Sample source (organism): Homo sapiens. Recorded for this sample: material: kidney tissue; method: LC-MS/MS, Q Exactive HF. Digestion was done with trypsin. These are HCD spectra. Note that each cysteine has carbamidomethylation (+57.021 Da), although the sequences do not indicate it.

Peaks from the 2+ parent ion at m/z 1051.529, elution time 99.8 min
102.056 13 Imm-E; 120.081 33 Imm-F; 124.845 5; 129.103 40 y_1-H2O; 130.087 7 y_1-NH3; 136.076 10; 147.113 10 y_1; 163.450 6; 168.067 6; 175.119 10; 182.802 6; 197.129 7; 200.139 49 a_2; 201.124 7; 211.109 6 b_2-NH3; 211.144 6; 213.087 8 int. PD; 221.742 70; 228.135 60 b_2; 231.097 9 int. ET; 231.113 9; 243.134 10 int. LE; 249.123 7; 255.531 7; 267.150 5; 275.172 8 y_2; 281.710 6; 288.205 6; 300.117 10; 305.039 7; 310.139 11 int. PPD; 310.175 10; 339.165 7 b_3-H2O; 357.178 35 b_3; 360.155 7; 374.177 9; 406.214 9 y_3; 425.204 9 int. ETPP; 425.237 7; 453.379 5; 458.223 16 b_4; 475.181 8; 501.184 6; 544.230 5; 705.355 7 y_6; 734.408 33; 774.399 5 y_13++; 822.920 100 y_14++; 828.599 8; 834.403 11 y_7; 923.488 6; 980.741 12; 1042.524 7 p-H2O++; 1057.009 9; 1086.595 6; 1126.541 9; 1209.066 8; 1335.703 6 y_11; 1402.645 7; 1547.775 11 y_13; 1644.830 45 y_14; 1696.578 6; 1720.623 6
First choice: NLETPPDLQFIEADLMQK 0.99
Modifications: none; Formula: C93H148N22O31S; Explained intensity: 60%; Cleavages seen: 10 of 17; Protein match: Nesprin-1 (SYNE1, Q8NF91); Precursor neutral mass: 2101.043 Da; Order not fixed by the main ion series: N1-L2, P6-D7, L8-I11, A13-L15